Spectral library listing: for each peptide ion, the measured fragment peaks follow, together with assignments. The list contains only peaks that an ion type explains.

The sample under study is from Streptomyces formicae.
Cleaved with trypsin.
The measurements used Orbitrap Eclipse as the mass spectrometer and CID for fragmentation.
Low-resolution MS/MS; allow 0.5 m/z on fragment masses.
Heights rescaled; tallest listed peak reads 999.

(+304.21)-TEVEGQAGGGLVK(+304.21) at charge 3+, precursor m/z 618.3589
451.3	996	y1+
452.3	90	y1+ isotope
510.3	87	b7++
550.4	804	y2+
551.4	136	y2+ isotope
558.4	36	b9-H2O++
567.3	84	b9++
595.8	583	b10++
606.3	29	a3+
652.3	886	b11++
663.5	53	y3+
701.9	999	b12++
763.6	30	b4+
834.4	73	y6+
948.5	44	b6+
1019.5	35	b7+
1190.6	30	b10+
P(correct): 0.99

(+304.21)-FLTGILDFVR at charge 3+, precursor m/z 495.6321
175.1	42	y1+
274.2	76	y2+
325.3	329	y5++
333.8	62	b3++
381.7	76	y6++
409.8	83	b5-H2O++
410.3	172	y7++
418.8	852	b5++
421.3	220	y3+
422.2	59	y3+ isotope
452.3	44	b1+
460.7	103	y8++
466.3	45	b6-H2O++
475.3	999	b6++
489.7	47	precursor-H2O+++
532.8	58	b7++
536.3	938	y4+
537.3	213	y4+ isotope
565.4	110	b2+
606.3	88	b8++
649.4	847	y5+
650.4	229	y5+ isotope
655.9	92	b9++
666.4	142	b3+
723.5	519	b4+
724.5	127	b4+ isotope
762.4	37	y6+
818.5	50	b5-H2O+
819.5	93	y7+
836.5	326	b5+
837.5	103	b5+ isotope
P(correct): 0.99